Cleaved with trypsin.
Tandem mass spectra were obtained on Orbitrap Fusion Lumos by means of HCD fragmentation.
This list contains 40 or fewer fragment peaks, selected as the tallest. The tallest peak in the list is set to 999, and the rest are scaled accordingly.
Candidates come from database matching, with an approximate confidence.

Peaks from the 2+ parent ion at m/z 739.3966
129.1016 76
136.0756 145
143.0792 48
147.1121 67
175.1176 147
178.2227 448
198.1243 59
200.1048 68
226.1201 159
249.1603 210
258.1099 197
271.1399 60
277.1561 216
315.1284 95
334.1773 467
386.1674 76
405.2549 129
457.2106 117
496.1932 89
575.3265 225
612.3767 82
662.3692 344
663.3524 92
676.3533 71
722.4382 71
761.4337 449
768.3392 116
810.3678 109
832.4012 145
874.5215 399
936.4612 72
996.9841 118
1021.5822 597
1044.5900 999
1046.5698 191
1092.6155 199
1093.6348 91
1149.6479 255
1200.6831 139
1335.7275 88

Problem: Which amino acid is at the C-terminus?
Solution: Arginine (R).

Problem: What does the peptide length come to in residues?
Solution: A total of 15 residues.

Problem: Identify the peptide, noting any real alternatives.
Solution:
1. AADAGAFLVSPFVGR: firm

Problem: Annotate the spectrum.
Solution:
ion	m/z
b2	143.0792
y1	175.1176
int(AGA)	200.1048
b3	258.1099
int(ADAG)	315.1284
b5	386.1674
b6	457.2106
y5	575.3265
y6	662.3692
y7	761.4337
y8	874.5215
y9	1021.5822
y10	1092.6155
y11	1149.6479
y13	1335.7275

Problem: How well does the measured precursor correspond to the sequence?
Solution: The error is +4.1 ppm, given a calculated m/z of 739.3935.

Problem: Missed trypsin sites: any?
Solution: Count: 0.

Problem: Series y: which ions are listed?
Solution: y1, y5, y6, y7, y8, y9, y10, y11 and y13.

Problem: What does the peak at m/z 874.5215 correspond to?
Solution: m/z: 874.5215 | Ion: y8 | Description: the last 8 residues (LVSPFVGR), charge 1+